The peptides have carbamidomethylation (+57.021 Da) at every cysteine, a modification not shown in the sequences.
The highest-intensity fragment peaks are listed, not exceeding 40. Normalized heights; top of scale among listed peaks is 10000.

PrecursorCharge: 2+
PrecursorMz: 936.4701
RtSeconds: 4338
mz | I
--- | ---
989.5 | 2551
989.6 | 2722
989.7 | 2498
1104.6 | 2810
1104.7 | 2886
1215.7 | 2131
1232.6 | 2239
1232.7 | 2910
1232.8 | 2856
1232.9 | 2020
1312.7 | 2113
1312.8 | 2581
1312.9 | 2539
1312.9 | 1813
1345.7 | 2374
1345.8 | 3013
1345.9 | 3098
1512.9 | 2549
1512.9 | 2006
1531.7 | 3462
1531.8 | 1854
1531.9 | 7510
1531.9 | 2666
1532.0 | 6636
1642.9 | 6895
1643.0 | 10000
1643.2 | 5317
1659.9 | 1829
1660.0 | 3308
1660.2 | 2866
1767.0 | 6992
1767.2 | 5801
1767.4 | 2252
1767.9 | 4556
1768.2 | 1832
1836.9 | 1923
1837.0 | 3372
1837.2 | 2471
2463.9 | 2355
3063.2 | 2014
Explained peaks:
m/z 989.6: y(8)+
m/z 1104.7: y(9)+ +D
m/z 1232.7: y(10)+ +Q
m/z 1345.9: y(11)+ +L
m/z 1531.9: y(12)+ +W
m/z 1660.0: y(13)+ +Q
m/z 1312.8: b(10)+
m/z 1512.9: b(12)+ +AE
m/z 1215.7: y(10)-NH3+
m/z 1642.9: y(13)-NH3+
Peptide: VIQWLQDHEYAENVK
Posterior probability: 99%
Elemental formula: C85H126N22O26 | Calculated mass: 1870.9214 Da | Error: +2.3 ppm | Intensity explained: 27% | Bonds covered: 8 of 14 | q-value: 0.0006 | Protein: DNA-directed RNA polymerase subunit beta' (rpoC, Q6MRX5) | Neutral mass: 1870.926 Da | Residues whose order the peaks leave open: V1-I2, H8-Y10, A11-E12, N13-K15

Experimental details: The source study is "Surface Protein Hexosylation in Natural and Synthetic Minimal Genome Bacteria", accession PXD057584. The study covers Mycoplasmoides genitalium G37 and Mycoplasma mycoides subsp. capri str. GM12. Sample details: strain: JCVI-Syn3A; material: membrane-enriched cell fraction; genotype: synthetic minimal genome; medium: SP4 medium with 3 mg/mL maltose; time: stationary phase; extract: trypsin/Lys-C digest, C18 cleanup. The protease used was trypsin. Instrument used: LTQ Orbitrap Velos Pro. Expect fragment mass errors of up to 0.5 m/z.